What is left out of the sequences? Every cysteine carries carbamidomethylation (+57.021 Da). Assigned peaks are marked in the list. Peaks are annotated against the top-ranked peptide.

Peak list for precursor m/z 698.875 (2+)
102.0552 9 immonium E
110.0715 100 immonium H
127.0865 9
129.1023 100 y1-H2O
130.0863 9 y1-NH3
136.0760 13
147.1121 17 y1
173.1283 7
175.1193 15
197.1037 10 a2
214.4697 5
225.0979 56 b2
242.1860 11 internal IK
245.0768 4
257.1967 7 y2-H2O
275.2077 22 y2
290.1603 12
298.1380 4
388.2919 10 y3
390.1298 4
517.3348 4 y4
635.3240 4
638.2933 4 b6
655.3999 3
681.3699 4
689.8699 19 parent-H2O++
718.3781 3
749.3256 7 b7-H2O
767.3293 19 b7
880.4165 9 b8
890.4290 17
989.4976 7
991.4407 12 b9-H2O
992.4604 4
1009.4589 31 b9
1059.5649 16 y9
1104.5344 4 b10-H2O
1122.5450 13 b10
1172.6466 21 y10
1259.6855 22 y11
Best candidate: HSLGNEEIEIKK
Reliability: 0.99
Mods: none; Chemical formula: C60H101N17O21; Calculated monoisotopic mass: 1395.7358 Da; Intensity explained: 82%; Measured neutral mass: 1395.735 Da; Order not fixed by the main ion series: G4-E6

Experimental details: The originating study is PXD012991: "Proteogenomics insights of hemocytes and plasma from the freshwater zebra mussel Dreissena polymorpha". Species sampled: Dreissena polymorpha. Digest: trypsin. Spectra were acquired on Q Exactive.